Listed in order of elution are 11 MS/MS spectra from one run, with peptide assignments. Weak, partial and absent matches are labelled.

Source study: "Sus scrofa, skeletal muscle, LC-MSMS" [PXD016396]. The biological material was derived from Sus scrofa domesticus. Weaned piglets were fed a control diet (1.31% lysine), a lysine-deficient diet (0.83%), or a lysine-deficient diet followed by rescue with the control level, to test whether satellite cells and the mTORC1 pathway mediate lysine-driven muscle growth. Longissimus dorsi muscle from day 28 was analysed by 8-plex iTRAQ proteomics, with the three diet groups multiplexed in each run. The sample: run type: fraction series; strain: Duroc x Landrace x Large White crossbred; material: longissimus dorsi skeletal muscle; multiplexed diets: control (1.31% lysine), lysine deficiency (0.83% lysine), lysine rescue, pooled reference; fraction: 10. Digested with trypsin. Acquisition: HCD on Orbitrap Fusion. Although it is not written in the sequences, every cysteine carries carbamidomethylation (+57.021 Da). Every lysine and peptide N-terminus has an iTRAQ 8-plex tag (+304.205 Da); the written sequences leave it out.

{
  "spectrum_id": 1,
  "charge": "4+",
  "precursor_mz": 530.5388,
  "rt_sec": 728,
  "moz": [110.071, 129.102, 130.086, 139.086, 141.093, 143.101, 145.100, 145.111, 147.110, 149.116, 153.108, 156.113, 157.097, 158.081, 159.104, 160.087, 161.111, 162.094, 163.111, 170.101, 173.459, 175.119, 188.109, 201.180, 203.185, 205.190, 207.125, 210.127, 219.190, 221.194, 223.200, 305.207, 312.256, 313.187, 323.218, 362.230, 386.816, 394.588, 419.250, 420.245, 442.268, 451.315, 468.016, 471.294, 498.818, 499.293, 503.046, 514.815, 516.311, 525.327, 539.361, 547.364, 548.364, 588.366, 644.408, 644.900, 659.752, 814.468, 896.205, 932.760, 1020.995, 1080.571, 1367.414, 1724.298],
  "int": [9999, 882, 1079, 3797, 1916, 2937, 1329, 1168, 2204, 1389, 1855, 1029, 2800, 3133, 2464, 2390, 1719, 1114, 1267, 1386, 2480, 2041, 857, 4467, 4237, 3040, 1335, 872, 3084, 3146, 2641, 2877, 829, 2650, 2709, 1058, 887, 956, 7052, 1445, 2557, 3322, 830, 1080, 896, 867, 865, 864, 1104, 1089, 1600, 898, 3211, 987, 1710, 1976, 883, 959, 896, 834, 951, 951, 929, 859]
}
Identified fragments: no assignments
Top candidate: none found
Precursor neutral mass: 2118.126 Da

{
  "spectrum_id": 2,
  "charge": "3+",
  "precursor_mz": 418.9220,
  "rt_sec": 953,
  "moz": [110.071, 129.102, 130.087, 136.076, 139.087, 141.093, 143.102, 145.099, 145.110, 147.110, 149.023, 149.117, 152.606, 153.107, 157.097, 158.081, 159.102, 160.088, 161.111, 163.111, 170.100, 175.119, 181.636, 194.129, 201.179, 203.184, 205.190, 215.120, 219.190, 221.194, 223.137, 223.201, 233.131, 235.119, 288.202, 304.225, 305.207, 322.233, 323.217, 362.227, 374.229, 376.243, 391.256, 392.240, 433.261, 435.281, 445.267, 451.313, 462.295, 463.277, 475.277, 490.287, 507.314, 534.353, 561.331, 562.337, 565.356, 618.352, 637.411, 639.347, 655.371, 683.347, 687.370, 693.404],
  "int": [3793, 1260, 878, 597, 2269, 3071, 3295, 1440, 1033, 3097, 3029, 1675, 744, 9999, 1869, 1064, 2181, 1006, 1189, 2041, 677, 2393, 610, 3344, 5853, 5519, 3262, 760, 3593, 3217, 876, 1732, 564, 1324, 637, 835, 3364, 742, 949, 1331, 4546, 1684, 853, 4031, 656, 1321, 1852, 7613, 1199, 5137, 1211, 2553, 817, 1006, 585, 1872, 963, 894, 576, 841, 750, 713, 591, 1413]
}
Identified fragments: no assignments
Top candidate: unassigned
Precursor neutral mass: 1253.744 Da

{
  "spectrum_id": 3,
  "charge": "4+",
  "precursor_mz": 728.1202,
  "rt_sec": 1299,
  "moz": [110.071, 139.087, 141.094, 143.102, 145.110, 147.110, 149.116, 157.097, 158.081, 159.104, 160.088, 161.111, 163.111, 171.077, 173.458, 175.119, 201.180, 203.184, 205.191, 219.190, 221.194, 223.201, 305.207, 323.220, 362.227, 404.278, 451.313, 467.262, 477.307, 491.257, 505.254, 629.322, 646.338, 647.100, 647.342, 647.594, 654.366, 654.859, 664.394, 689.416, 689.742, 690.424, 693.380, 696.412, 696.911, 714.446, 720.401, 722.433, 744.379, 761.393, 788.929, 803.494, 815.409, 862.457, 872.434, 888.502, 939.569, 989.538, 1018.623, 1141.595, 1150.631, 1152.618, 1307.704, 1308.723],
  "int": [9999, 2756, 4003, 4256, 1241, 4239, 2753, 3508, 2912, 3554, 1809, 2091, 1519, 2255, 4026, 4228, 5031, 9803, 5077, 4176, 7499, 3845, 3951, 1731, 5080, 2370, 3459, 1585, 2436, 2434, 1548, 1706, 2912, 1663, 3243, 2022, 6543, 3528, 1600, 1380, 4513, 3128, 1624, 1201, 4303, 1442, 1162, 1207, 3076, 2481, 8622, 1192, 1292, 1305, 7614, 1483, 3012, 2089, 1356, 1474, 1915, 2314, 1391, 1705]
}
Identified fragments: no assignments
Top candidate: unknown
Precursor neutral mass: 2908.452 Da

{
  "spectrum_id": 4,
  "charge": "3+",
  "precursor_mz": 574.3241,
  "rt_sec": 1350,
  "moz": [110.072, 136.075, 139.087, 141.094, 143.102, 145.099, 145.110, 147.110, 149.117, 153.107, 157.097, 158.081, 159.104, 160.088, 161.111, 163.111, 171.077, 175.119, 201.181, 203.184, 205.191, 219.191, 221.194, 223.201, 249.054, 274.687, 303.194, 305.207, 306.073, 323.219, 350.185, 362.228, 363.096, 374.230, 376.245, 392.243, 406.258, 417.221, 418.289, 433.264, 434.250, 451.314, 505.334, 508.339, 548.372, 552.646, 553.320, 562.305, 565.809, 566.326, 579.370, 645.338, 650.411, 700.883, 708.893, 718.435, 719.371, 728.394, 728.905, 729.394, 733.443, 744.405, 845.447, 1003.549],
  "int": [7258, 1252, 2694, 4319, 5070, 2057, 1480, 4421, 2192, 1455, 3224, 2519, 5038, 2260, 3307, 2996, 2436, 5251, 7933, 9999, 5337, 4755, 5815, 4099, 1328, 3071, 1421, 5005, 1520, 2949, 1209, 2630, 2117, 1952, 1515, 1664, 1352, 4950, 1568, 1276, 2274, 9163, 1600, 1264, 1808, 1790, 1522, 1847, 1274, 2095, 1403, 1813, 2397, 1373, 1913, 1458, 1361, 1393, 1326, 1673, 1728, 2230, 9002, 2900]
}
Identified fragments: 175.119 y1, 392.243 b1, 505.334 b2, 733.443 b4
Top candidate: SLVESVRGRCPR selected as M+1, probability 25%; or other, probability 75%
Precursor neutral mass: 1719.950 Da (M+1 peak)

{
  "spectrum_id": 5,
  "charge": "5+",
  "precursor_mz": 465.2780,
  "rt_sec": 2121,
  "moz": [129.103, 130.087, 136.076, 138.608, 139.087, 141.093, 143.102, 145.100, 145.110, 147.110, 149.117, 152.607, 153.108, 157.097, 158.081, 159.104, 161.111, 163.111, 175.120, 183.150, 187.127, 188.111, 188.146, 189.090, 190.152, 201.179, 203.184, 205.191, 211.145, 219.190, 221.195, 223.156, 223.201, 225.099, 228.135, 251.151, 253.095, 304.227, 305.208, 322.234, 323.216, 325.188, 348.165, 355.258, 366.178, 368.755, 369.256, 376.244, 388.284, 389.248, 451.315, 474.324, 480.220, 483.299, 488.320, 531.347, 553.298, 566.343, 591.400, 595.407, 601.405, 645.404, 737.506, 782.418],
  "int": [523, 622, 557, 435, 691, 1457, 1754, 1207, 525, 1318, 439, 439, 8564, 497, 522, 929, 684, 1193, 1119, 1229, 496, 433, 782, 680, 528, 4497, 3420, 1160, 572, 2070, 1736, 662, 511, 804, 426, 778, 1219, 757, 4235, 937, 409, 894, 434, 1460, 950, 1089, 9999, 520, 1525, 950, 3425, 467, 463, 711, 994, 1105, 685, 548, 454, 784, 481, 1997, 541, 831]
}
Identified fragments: no assignments
Top candidate: unknown
Precursor neutral mass: 2321.354 Da

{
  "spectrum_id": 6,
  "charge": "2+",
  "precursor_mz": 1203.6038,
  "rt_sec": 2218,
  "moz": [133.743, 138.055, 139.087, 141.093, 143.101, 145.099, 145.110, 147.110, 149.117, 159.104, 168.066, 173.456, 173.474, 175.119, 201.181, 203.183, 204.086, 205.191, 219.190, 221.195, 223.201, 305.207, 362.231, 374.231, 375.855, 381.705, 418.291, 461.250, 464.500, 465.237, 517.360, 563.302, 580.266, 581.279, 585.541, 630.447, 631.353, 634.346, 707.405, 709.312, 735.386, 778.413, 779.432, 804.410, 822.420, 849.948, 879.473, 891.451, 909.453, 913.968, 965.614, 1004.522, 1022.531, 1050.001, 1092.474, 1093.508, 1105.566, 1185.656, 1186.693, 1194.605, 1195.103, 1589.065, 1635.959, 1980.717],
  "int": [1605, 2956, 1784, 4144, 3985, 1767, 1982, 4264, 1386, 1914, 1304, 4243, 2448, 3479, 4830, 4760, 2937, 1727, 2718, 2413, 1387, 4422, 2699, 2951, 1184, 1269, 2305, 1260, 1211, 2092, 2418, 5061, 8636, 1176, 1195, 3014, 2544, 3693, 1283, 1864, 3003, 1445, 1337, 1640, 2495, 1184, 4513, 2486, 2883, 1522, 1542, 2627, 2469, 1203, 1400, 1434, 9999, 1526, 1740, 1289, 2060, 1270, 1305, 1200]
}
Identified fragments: 175.119 y1, 461.250 y4, 631.353 y6, 778.413 y7, 879.473 y8, 1105.566 y10, 913.968 y13++, 465.237 b1, 580.266 b2, 709.312 b3, 1194.605 parent-H2O++, 1195.103 parent-NH3++
Top candidate: CDECKPETFGLQSAR, probability 95%
Monoisotopic mass: 2405.1929 Da; Precursor neutral mass: 2405.193 Da

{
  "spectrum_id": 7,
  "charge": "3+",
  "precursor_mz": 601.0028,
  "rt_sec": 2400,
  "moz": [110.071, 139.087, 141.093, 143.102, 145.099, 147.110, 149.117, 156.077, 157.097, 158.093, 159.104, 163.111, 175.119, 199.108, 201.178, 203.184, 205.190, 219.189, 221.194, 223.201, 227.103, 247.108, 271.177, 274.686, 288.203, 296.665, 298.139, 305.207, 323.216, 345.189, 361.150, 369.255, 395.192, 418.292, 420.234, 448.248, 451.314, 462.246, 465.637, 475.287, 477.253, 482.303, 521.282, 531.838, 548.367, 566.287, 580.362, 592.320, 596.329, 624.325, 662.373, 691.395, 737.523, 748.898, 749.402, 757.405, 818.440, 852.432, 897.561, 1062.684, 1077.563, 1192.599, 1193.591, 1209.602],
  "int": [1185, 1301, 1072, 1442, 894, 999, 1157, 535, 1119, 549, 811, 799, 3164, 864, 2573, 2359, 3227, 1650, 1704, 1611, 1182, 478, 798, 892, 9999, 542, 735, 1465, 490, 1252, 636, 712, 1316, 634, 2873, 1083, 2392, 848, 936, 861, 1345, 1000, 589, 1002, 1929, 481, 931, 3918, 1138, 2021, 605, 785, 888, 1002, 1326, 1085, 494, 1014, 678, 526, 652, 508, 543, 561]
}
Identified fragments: 175.119 y1, 288.203 y2, 475.287 y5++, 691.395 y9++, 420.234 b1, 477.253 b2, 624.325 b3, 852.432 b5, 757.405 b8++, 158.093 y1-NH3, 271.177 y2-NH3, 748.898 b8-NH3++, 596.329 a3, 662.373 DKN internal, 749.402 b8-NH3++ iso1
Top candidate: DGFIDKNDLR, probability 99%
Monoisotopic mass: 1799.9991 Da; Precursor neutral mass: 1799.987 Da

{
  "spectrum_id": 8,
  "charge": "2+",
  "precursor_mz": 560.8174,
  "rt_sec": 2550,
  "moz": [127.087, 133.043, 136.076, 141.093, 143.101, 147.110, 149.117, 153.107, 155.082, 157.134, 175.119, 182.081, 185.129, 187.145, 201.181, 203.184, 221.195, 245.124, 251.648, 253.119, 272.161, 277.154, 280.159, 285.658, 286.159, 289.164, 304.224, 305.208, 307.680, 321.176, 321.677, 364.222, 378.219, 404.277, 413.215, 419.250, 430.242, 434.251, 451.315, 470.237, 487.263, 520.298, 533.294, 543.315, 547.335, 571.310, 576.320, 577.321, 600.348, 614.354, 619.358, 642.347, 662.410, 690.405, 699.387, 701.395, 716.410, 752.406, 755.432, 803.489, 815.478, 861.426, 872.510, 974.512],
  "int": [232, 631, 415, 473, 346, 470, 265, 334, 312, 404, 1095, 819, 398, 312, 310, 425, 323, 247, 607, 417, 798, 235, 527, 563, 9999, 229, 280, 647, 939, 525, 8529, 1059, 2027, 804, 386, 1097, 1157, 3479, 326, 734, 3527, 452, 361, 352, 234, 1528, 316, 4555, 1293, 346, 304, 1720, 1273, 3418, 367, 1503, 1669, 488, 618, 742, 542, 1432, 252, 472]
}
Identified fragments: no assignments
Top candidate: none found
Precursor neutral mass: 1119.620 Da

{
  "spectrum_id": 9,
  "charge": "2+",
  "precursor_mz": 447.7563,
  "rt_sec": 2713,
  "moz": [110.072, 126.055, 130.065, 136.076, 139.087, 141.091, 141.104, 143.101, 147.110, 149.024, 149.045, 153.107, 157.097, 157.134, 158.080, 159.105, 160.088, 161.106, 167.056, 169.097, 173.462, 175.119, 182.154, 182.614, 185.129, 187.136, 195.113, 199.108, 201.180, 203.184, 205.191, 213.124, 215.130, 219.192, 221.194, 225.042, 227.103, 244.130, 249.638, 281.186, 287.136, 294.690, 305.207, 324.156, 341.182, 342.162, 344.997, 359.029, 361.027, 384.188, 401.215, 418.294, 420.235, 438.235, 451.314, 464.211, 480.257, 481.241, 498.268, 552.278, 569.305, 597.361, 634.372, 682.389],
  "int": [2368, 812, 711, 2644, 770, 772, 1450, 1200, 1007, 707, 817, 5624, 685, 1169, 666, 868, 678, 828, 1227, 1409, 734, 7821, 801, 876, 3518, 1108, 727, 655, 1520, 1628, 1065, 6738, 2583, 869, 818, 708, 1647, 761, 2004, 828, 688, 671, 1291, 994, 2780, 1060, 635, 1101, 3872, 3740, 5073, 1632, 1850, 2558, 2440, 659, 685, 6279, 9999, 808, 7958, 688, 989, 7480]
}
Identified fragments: no assignments
Top candidate: none found
Precursor neutral mass: 893.498 Da

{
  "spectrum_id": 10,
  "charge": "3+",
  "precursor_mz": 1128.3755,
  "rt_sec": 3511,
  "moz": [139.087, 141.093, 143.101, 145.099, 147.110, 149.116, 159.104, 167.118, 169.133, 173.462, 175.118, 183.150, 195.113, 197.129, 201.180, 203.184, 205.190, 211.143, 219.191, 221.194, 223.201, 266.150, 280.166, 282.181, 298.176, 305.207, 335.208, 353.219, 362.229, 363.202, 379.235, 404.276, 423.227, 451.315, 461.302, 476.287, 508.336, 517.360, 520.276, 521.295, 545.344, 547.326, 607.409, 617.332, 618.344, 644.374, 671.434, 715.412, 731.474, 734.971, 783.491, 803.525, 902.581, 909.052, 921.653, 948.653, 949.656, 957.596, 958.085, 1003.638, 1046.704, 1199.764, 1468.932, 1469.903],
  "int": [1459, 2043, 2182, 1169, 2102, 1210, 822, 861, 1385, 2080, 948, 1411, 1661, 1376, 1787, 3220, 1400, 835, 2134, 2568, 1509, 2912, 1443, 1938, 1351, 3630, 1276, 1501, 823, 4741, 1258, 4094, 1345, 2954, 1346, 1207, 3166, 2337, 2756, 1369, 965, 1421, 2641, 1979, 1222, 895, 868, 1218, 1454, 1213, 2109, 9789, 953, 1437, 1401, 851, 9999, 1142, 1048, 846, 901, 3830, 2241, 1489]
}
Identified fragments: no assignments
Top candidate: no peptide assigned
Precursor neutral mass: 3382.105 Da

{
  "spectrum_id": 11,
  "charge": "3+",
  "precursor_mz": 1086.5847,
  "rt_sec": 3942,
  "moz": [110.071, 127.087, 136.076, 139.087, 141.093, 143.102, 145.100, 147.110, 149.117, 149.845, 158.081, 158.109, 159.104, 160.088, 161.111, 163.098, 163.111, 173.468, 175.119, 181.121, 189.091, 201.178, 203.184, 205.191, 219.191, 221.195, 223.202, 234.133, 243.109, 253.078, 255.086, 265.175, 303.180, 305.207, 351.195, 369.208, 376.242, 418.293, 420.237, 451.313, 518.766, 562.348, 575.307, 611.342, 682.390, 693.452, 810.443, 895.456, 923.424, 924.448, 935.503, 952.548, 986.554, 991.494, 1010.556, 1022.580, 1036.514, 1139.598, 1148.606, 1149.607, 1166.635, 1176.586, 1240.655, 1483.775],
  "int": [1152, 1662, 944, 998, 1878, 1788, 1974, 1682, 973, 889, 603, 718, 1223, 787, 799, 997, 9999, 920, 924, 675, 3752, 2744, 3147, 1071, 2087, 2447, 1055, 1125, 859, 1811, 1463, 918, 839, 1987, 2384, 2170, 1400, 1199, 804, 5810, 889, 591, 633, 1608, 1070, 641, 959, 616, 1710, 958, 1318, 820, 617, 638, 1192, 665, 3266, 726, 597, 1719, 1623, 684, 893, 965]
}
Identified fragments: no assignments
Top candidate: unidentified
Precursor neutral mass: 3256.732 Da